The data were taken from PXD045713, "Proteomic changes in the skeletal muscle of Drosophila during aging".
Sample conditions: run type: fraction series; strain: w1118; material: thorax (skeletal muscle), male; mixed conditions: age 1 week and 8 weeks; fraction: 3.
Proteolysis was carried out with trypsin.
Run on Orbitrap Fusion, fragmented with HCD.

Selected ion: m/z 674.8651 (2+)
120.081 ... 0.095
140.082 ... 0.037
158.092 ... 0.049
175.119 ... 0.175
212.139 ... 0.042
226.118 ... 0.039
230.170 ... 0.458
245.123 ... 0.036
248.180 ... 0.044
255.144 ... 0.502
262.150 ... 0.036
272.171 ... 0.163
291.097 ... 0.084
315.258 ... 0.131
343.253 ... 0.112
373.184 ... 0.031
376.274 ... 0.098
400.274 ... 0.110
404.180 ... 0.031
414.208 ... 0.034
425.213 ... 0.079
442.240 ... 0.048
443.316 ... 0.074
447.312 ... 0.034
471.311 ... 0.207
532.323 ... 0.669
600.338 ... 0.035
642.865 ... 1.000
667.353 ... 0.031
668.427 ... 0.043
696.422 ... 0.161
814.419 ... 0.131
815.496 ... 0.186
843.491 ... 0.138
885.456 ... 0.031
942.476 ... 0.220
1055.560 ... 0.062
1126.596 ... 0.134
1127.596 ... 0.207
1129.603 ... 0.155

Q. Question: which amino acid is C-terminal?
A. R, that is, arginine.

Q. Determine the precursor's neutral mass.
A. 1347.716 Da, where the mass equals 2 times (m/z − 1.00728).

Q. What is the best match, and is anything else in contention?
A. (tmt)-IGAPQFPM(ox)SR (0.99)

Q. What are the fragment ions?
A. 120.081 = imm. F, 158.092 = y1-NH3, 175.119 = y1, 226.118 = GAP internal, 230.170 = cleaved tag, 245.123 = y2-NH3, 262.150 = y2, 315.258 = a1, 343.253 = b1, 373.184 = PQF internal, 400.274 = b2, 442.240 = y4-CH4SO, 443.316 = a3, 471.311 = b3, 642.865 = prec-CH4SO++, 668.427 = a5, 696.422 = b5, 814.419 = y7-CH4SO, 815.496 = a6, 843.491 = b6, 885.456 = y8-CH4SO, 942.476 = y9-CH4SO

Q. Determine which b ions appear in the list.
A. b1, b2, b3, b5 and b6.